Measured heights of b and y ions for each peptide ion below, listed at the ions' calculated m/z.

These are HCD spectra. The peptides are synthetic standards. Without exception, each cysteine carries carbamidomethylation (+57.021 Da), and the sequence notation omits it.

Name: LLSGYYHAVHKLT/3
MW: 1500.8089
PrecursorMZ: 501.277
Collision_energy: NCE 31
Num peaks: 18
120.066 250 y1
227.175 270 b2
233.150 90 y2
314.207 20 b3
334.708 20 y6^2
361.245 140 y3
403.238 40 y7^2
484.769 50 y8^2
498.303 90 y4
566.301 40 y9^2
594.812 130 y10^2
597.372 40 y5
635.341 150 b11^2
638.328 999 y11^2
668.409 100 y6
694.870 230 y12^2
805.468 90 y7
968.531 40 y8

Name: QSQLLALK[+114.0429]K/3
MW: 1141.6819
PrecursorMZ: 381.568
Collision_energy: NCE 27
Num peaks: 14
147.113 70 y1
216.098 120 b2
251.671 40 y3^2
287.190 60 y4^2
343.732 40 y5^2
344.156 390 b3
389.251 539 y2
457.241 549 b4
502.335 500 y3
570.325 60 b5
573.372 999 y4
641.362 20 b6
686.456 130 y5
799.540 30 y6

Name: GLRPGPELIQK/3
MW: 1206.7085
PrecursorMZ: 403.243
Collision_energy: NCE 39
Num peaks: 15
147.113 130 y1
164.111 20 b3^2
171.113 40 b2
241.148 20 b5^2
275.171 160 y2
289.674 40 b6^2
327.214 370 b3
364.221 10 y6^2
388.255 130 y3
424.267 90 b4
481.288 999 b5
501.340 80 y4
630.382 40 y5
707.383 200 b7
820.468 20 b8

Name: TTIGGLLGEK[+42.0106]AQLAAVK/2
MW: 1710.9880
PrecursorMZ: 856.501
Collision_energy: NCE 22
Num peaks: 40
147.113 100 y1
203.103 30 b2
246.181 100 y2
316.187 10 b3
317.218 230 y3
373.208 30 b4
388.255 130 y4
430.230 40 b5
501.340 90 y5
543.314 170 b6
585.348 30 y11^2
629.398 110 y6
641.890 20 y12^2
656.398 260 b7
662.877 20 b13^2
670.401 30 y13^2
698.396 50 b14^2
698.912 200 y14^2
700.435 170 y7
713.419 40 b8
733.914 80 b15^2
755.454 390 y15^2
783.448 50 b16^2
805.977 20 y16^2
842.462 60 b9
870.541 170 y8
999.583 130 y9
1012.567 80 b10
1056.605 999 y10
1083.604 60 b11
1169.689 420 y11
1211.663 60 b12
1282.773 50 y12
1324.747 80 b13
1339.794 80 y13
1395.784 100 b14
1396.816 160 y14
1466.821 60 b15
1509.900 20 y15
1565.890 60 b16

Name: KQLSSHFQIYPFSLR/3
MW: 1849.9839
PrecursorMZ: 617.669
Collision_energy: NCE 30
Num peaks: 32
175.119 110 y1
257.161 30 b2
288.203 30 y2
310.182 190 y5^2
341.188 170 b6^2
370.245 40 b3
375.235 40 y3
391.713 80 y6^2
414.722 150 b7^2
478.751 689 b8^2
512.285 20 y8^2
522.303 80 y4
535.293 400 b9^2
544.309 40 b5
585.819 30 y9^2
616.825 160 b10^2
619.356 999 y5
654.348 70 y10^2
665.351 20 b11^2
681.368 180 b6
697.864 30 y11^2
741.380 100 y12^2
782.420 509 y6
797.922 290 y13^2
828.436 90 b7
861.952 220 y14^2
895.504 270 y7
956.495 40 b8
1023.562 180 y8
1069.579 30 b9
1170.631 60 y9
1232.642 10 b10

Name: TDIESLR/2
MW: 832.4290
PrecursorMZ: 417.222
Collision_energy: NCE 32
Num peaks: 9
175.119 230 y1
217.082 440 b2
288.203 50 y2
309.184 20 y5^2
330.166 50 b3
375.235 539 y3
504.278 979 y4
617.362 999 y5
732.389 370 y6

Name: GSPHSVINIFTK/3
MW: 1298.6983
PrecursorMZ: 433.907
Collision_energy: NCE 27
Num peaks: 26
145.061 310 b2
147.113 190 y1
198.118 20 y3^2
248.160 320 y2
254.660 60 y4^2
283.140 30 b6^2
311.682 30 y5^2
339.682 40 b7^2
368.224 40 y6^2
379.172 40 b4
395.229 869 y3
396.704 60 b8^2
453.246 10 b9^2
466.204 60 b5
508.313 420 y4
529.803 320 y9^2
565.273 370 b6
578.330 979 y10^2
621.846 10 y11^2
622.356 999 y5
678.357 150 b7
735.440 180 y6
792.400 220 b8
834.508 50 y7
921.540 350 y8
1058.599 20 y9

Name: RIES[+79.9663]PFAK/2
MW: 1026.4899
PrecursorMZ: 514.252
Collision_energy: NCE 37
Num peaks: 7
147.113 999 y1
218.150 769 y2
270.192 150 b2
365.218 100 y3
399.235 280 b3
462.271 260 y4
810.355 90 b6

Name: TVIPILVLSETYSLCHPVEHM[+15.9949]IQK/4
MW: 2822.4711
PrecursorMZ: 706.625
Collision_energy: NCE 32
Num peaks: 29
147.113 50 y1
201.123 999 b2
275.171 50 y2
314.207 140 b3
388.255 50 y3
411.260 60 b4
499.260 40 y8^2
524.344 140 b5
535.291 30 y4
567.790 50 y9^2
637.428 180 b6
647.805 60 y10^2
672.350 80 y5
704.347 90 y11^2
736.497 180 b7
747.863 310 y12^2
767.385 40 y19^3
801.392 40 y6
829.395 190 y13^2
879.919 230 y14^2
944.440 100 y15^2
987.956 320 y16^2
997.514 190 y8
1044.498 240 y17^2
1094.032 130 y18^2
1134.572 80 y9
1150.574 100 y19^2
1207.116 50 y20^2
1294.603 30 y10

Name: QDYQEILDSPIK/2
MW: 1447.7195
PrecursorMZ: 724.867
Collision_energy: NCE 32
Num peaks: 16
147.113 240 y1
244.093 490 b2
260.197 80 y2
357.250 669 y3
407.156 420 b3
444.282 999 y4
535.215 40 b4
559.309 460 y5
664.257 60 b5
672.393 809 y6
777.341 20 b6
785.477 589 y7
914.519 599 y8
1042.578 230 y9
1205.641 250 y10
1320.668 100 y11